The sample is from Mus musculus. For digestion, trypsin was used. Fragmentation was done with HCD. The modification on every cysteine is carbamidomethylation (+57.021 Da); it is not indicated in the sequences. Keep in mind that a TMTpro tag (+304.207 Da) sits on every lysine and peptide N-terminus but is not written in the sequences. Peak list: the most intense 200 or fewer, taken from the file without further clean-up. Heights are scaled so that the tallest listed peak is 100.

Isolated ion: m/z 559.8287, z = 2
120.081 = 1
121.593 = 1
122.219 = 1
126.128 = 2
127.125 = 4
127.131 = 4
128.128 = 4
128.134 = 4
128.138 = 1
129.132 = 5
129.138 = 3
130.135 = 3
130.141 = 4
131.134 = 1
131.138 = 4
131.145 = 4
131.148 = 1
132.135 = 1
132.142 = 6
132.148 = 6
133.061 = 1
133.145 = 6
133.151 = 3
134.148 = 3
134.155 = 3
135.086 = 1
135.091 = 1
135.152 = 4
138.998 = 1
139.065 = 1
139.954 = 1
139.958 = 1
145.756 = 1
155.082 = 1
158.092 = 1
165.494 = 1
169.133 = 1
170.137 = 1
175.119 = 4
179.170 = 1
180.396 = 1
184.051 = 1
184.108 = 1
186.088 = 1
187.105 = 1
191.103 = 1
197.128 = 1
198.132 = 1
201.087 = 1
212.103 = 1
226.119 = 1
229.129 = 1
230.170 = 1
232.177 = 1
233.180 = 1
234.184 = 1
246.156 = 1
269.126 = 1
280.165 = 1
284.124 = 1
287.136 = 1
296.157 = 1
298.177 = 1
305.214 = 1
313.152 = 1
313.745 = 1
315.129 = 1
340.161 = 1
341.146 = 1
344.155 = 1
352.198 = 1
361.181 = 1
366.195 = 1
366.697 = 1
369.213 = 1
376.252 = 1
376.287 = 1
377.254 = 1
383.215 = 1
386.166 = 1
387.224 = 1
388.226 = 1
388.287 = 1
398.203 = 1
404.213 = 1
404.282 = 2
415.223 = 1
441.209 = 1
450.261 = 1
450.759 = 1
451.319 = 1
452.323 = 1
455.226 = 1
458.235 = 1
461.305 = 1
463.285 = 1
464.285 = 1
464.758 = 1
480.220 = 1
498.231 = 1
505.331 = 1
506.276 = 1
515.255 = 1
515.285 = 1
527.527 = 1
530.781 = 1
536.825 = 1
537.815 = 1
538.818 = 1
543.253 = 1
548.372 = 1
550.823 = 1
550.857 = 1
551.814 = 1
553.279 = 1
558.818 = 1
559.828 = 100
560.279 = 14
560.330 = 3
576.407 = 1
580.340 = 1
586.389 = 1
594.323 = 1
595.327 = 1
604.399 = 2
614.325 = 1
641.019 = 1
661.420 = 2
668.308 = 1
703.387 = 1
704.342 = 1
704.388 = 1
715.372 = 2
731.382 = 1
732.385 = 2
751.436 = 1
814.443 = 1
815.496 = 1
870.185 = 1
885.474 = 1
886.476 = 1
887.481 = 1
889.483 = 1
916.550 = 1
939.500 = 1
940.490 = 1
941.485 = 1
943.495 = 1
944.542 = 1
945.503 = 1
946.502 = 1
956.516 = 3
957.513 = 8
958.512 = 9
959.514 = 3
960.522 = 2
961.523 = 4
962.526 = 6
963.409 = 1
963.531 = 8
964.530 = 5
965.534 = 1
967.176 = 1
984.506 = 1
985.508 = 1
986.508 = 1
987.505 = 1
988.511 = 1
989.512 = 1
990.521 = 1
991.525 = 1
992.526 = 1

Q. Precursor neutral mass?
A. 1117.643 Da, where the mass equals 2 times (m/z − 1.00728).

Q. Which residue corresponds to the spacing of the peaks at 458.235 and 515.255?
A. Peak-to-peak difference 57.020; matches glycine (G), residue mass 57.021.

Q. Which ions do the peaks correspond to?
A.
m/z 175.119: y1 +R
m/z 361.181: y3 +GE
m/z 458.235: y4 +P
m/z 515.255: y5 +G
m/z 614.325: y6 +V
m/z 715.372: y7 +T
m/z 404.282: b1 +V
m/z 505.331: b2 +T
m/z 604.399: b3 +V
m/z 661.420: b4 +G
m/z 815.496: b6 +PG
m/z 944.542: b7 +E
m/z 158.092: y1-NH3
m/z 287.136: y2-NH3
m/z 344.155: y3-NH3
m/z 441.209: y4-NH3
m/z 498.231: y5-NH3
m/z 586.389: b3-H2O
m/z 376.287: a1
m/z 576.407: a3
m/z 550.823: prec-H2O²⁺
m/z 559.828: prec²⁺
m/z 212.103: internal GPG
m/z 284.124: internal PGE
m/z 341.146: internal GPGE
m/z 305.214: cleaved tag
m/z 126.128: reporter
m/z 127.125: reporter
m/z 127.131: reporter
m/z 128.128: reporter
m/z 128.134: reporter
m/z 128.138: reporter
m/z 129.132: reporter
m/z 129.138: reporter
m/z 130.135: reporter
m/z 130.141: reporter
m/z 131.134: reporter
m/z 131.138: reporter
m/z 131.145: reporter
m/z 131.148: reporter
m/z 132.135: reporter
m/z 132.142: reporter
m/z 132.148: reporter
m/z 133.145: reporter
m/z 133.151: reporter
m/z 134.148: reporter
m/z 134.155: reporter
m/z 135.152: reporter
m/z 560.330: prec²⁺ M+1

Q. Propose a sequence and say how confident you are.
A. {"VTVGPGER": 0.99}

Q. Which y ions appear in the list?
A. y1, y3, y4, y5, y6 and y7.

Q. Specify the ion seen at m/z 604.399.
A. Peak m/z 604.399 -> b3: the first 3 residues (VTV), charge 1+.

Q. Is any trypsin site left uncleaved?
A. No missed cleavages.

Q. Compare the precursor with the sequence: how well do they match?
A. The error is +1.1 ppm relative to the theoretical m/z of 559.8281.